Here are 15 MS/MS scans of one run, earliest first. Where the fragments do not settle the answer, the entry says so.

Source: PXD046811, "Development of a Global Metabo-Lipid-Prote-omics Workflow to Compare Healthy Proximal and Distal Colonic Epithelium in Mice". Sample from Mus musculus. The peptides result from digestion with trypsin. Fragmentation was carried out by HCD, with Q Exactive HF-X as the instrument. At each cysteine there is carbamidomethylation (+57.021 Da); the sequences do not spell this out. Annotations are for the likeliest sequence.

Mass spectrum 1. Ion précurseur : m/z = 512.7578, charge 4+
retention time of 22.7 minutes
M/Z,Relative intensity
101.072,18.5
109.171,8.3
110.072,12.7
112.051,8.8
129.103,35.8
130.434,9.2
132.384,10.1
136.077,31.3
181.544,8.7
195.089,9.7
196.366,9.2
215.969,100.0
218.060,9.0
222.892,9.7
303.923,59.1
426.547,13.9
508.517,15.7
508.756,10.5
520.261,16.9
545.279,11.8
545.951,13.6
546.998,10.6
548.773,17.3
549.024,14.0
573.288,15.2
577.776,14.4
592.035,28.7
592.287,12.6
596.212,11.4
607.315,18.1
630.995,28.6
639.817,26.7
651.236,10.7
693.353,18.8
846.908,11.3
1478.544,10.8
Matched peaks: no assignments
Candidates: no peptide assigned

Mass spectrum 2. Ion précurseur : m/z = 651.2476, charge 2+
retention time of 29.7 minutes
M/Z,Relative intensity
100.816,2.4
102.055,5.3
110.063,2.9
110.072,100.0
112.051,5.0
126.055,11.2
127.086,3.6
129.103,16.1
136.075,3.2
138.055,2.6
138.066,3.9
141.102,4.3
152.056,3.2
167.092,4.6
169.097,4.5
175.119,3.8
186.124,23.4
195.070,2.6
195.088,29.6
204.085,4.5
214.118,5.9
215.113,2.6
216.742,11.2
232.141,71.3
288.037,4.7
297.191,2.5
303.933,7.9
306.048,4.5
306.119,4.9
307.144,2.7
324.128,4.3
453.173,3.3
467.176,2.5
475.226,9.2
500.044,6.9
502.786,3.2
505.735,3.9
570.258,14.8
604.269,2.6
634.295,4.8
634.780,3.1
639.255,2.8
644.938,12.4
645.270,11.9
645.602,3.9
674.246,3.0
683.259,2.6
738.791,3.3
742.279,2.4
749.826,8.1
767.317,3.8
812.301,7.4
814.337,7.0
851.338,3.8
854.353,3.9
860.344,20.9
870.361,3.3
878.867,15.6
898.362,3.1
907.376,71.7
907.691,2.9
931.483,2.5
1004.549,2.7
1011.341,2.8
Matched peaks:
mz,ion
742.279,y_6
898.362,y_8
129.103,y_1-H2O
102.055,immonium E
Candidates:
#1 GGCEGVCSCTSK, 0.40

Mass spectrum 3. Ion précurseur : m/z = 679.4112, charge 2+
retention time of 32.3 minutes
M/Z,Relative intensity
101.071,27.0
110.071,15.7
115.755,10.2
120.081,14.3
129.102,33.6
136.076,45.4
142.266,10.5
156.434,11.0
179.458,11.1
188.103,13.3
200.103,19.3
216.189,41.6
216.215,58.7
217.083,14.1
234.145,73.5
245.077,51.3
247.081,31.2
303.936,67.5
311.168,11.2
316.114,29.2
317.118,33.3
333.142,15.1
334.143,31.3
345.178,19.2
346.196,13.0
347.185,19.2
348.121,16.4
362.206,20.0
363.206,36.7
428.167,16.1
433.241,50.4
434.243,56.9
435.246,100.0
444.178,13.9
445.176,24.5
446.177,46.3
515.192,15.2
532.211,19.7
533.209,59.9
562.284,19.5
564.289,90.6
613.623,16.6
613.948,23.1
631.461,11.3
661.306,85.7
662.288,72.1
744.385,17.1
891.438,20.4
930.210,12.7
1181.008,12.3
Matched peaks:
mz,ion
234.145,y_2
362.206,y_3
200.103,b_2
129.102,y_1-H2O
345.178,y_3-NH3
101.071,immonium Q
Candidates:
#1 AQLNTKKVLQSK, 0.25

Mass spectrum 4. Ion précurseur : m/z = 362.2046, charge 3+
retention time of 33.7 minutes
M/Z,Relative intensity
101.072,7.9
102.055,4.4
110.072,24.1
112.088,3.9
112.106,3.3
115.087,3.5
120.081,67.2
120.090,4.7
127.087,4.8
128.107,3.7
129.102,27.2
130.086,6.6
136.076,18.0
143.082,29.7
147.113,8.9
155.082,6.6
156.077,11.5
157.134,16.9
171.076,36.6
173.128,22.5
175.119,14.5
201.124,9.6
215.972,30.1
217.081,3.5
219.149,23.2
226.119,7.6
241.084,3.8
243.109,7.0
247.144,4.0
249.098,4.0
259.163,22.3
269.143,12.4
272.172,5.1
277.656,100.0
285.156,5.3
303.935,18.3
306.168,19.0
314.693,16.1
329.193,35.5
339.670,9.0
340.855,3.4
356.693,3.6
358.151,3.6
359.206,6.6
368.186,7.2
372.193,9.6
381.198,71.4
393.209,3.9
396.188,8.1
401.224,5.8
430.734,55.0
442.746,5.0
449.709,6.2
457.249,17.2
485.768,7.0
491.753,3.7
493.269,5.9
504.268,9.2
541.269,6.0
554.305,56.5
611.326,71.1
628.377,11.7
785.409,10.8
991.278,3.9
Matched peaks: no assignments
Candidates: no reliable match

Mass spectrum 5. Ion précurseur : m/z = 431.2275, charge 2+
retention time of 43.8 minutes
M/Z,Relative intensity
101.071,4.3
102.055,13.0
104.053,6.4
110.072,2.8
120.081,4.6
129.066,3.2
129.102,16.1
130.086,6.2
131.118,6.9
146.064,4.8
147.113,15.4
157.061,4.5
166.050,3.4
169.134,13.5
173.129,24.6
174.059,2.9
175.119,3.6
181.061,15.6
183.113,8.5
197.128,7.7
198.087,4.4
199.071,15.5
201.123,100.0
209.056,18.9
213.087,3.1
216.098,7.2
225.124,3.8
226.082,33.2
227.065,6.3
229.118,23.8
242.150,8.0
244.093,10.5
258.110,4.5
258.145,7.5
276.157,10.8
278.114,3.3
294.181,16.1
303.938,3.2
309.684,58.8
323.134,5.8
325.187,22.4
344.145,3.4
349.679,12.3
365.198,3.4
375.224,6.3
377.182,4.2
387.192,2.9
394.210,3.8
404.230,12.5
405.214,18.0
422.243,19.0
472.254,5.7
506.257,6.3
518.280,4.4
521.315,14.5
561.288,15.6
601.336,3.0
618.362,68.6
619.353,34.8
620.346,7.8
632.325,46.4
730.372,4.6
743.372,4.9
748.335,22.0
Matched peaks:
mz,ion
147.113,y_1
294.181,y_2
422.243,y_3
618.362,y_5
309.684,y_5++
244.093,b_2
129.102,y_1-H2O
130.086,y_1-NH3
404.230,y_3-H2O
405.214,y_3-NH3
601.336,y_5-NH3
226.082,b_2-H2O
227.065,b_2-NH3
323.134,b_3-H2O
102.055,a_1
216.098,a_2
325.187,PVQ internal
472.254,PVQF internal
101.071,immonium Q
120.081,immonium F
Candidates:
#1 ENPVQFK, 0.85
Calculated monoisotopic mass: 860.4392 Da
Species: Mus musculus
Residues the ladder does not order: E1-N2, P3-V4

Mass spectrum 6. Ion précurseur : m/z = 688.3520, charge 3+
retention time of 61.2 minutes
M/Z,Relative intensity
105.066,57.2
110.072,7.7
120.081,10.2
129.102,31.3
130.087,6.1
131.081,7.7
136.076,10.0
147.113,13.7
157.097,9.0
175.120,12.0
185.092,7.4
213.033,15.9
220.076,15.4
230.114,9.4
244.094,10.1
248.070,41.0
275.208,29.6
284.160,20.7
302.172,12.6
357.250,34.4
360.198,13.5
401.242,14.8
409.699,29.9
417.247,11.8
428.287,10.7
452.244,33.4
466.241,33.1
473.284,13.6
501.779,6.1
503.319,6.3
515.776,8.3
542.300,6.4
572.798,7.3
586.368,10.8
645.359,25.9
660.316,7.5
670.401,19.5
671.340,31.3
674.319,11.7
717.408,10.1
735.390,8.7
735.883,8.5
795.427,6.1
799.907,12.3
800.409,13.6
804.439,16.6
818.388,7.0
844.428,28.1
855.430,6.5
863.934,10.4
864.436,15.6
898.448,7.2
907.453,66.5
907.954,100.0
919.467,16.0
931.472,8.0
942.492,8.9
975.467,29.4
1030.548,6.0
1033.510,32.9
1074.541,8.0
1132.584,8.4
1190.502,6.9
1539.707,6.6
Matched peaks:
mz,ion
175.120,y_1
473.284,y_4
586.368,y_5
804.439,y_7
919.467,y_8
Candidates:
#1 AAASLDTAALSATDM(+15.99)ALALNR, 0.85
Calculated monoisotopic mass: 2062.0365 Da
Species: Mus musculus
Residues the ladder does not order: A1-T13, M15-A16, A18-N20

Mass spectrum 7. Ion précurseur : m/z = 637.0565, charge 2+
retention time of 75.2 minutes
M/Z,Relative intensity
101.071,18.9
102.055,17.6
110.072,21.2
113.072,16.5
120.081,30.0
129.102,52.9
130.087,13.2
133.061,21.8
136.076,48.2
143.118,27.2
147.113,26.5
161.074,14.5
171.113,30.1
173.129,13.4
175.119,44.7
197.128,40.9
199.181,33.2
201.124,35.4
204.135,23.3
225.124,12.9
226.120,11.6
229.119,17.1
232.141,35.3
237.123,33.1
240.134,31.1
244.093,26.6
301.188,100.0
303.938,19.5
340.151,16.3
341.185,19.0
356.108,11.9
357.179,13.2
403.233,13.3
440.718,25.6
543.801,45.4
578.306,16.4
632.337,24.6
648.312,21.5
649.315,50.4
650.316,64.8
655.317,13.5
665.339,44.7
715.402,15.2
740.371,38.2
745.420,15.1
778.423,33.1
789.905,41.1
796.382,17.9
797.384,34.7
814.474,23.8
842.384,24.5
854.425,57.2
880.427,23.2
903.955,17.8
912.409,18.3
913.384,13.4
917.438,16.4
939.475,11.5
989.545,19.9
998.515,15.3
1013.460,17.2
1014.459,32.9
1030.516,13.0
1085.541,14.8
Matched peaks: no assignments
Candidates: unknown

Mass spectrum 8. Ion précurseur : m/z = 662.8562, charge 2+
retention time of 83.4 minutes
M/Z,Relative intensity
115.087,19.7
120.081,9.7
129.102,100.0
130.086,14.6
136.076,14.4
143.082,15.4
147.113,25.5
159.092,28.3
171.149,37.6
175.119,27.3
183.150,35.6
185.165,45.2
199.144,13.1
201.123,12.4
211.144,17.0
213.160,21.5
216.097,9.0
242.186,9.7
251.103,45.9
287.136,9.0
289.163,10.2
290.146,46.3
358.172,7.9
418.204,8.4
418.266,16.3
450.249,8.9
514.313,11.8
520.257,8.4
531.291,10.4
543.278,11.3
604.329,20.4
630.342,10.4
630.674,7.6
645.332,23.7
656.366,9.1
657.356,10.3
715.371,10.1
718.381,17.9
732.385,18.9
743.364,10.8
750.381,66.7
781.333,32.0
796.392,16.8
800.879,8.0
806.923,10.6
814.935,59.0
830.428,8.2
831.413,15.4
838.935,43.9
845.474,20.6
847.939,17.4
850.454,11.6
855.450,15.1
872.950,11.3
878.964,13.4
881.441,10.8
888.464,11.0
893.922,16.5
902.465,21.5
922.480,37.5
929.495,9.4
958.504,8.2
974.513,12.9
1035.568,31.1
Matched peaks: no assignments
Candidates: unidentified
Several fragments fit a peptide of similar m/z: KLEGDLKDLELQADSAIK (3+), giving y_1 147.113, b_2 242.186, y_4 418.266, b_5 543.278, y_6 604.329, b_6 656.366, y_7 732.385, y_8 845.474, y_9 974.513

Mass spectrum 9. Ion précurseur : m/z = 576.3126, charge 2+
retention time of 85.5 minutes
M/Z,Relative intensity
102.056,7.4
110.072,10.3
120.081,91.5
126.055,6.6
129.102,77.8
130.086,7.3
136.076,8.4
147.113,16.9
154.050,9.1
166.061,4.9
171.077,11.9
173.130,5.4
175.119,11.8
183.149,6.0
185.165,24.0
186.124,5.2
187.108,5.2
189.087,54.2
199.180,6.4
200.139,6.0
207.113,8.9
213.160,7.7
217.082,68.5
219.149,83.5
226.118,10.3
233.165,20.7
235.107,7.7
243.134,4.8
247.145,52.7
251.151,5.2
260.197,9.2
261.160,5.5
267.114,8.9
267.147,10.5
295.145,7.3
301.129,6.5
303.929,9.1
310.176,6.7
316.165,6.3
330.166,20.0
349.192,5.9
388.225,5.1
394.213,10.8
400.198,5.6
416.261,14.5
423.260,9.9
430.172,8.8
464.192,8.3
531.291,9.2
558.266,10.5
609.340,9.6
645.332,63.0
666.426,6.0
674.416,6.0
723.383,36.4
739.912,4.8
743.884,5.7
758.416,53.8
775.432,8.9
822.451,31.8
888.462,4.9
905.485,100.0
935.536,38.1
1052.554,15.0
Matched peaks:
mz,ion
175.119,y_1
416.261,y_3
531.291,y_4
645.332,y_5
758.416,y_6
905.485,y_7
1052.554,y_8
247.145,b_2
394.213,b_3
888.462,y_7-NH3
219.149,a_2
233.165,FI-CO internal
261.160,FI internal
295.145,FF internal
120.081,immonium F
Candidates:
#1 VFFINDQLR, 0.98
Calculated monoisotopic mass: 1150.6135 Da
Species: Mus musculus
Residues the ladder does not order: Q7-L8

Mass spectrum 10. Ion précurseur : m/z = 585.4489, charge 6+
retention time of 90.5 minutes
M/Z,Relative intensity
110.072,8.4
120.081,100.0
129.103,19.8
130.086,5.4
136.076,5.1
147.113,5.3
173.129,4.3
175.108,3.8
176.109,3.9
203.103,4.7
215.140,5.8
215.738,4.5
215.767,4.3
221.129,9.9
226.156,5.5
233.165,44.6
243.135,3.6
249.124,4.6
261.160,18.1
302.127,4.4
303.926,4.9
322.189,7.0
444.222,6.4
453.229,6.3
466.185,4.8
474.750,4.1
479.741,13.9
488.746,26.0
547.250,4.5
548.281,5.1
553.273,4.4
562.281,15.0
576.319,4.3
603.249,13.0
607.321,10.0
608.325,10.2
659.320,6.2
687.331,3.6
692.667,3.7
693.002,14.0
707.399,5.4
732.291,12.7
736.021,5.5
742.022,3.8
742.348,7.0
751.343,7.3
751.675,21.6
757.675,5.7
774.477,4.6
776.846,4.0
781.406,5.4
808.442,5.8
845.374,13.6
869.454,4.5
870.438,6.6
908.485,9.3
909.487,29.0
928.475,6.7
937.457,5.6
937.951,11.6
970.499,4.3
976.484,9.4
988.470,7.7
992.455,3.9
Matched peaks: no assignments
Candidates: no confident match

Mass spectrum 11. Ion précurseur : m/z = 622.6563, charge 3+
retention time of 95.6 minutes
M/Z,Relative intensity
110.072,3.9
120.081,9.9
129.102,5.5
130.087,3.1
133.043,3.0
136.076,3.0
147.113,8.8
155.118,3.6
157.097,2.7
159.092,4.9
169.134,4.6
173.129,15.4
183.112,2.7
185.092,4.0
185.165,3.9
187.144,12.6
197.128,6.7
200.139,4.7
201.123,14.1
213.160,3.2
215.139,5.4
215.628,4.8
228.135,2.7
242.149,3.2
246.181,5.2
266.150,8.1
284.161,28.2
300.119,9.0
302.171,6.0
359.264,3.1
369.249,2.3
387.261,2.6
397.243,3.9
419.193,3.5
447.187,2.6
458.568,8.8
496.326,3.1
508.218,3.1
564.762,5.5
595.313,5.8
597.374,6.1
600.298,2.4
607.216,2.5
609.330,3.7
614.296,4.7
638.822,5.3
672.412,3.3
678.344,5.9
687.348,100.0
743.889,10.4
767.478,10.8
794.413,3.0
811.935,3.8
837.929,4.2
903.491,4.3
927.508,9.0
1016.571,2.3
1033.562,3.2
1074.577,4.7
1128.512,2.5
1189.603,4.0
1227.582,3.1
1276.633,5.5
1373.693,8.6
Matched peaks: no assignments
Candidates: unknown

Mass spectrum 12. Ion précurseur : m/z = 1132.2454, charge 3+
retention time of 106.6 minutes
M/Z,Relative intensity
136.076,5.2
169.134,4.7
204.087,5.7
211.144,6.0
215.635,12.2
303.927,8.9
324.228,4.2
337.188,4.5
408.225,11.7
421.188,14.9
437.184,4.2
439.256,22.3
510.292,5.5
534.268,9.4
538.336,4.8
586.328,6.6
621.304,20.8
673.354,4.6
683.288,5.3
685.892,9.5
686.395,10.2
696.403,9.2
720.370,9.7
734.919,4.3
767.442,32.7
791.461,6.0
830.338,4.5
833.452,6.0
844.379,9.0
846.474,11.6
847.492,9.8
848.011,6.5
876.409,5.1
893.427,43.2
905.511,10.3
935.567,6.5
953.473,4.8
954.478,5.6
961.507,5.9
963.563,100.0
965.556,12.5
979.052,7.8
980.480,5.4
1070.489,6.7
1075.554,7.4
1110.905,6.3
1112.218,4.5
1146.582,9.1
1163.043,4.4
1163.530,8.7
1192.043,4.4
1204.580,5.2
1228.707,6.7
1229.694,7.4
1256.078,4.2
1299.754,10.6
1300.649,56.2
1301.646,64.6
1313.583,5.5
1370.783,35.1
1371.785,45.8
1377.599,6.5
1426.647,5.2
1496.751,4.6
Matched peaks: no assignments
Candidates: unassigned

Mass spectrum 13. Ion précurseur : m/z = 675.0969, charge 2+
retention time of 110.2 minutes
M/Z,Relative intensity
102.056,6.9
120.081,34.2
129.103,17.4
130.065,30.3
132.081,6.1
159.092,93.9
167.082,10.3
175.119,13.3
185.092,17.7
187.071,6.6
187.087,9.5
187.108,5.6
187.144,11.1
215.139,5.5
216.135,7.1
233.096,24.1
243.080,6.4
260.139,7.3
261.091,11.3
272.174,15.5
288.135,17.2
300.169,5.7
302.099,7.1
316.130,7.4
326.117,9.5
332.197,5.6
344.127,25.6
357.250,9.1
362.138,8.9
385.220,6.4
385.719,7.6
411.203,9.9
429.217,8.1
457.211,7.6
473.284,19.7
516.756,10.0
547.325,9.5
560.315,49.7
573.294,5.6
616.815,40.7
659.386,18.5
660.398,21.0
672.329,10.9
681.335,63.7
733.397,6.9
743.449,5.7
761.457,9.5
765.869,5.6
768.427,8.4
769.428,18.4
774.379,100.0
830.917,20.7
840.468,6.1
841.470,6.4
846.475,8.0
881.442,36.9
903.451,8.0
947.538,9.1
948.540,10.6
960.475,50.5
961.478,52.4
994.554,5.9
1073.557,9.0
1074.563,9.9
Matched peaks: no assignments
Candidates: unassigned
Several fragments fit a peptide of similar m/z: SKFALITWIGEDVSGLQR (3+), giving y_1 175.119, b_2 216.135, y_4 473.284, b_5 547.325, y_5 560.315, y_6 659.386, b_7 761.457, y_8 903.451, b_8 947.538, y_9 960.475, y_10 1073.557

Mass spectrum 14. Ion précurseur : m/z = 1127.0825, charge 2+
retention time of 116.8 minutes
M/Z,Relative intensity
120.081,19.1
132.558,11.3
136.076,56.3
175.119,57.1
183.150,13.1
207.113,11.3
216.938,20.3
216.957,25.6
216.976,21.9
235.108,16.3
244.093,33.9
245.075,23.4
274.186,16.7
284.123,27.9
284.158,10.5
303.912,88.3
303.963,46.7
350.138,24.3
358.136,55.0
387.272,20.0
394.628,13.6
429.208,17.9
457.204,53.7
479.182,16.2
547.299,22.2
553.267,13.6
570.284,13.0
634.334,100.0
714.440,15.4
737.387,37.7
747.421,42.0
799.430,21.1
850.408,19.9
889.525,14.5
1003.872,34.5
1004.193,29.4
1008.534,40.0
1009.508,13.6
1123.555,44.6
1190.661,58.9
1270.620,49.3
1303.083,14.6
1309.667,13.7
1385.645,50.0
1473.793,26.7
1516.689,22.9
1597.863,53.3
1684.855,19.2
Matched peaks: no assignments
Candidates: unidentified
Several fragments fit a peptide of similar m/z: YADESGNMDFDNFISCLVR (2+), giving y_1 175.119, b_2 235.108, y_2 274.186, b_3 350.138, y_3 387.272, y_4 547.299, y_5 634.334, y_6 747.421, y_8 1008.534, y_9 1123.555, y_10 1270.620, y_11 1385.645, y_12 1516.689

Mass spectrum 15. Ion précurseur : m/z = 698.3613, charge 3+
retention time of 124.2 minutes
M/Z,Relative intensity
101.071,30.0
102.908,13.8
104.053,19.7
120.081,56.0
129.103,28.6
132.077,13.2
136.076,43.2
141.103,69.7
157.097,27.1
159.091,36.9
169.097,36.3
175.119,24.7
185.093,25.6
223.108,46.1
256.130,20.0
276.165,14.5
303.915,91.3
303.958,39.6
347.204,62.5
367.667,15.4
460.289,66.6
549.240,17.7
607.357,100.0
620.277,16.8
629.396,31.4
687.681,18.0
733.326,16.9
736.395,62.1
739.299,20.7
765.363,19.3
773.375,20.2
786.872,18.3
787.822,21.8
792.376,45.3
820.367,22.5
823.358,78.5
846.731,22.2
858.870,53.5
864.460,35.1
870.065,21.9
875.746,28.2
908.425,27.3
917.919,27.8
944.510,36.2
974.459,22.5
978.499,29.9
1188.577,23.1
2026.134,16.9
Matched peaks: no assignments
Candidates: unassigned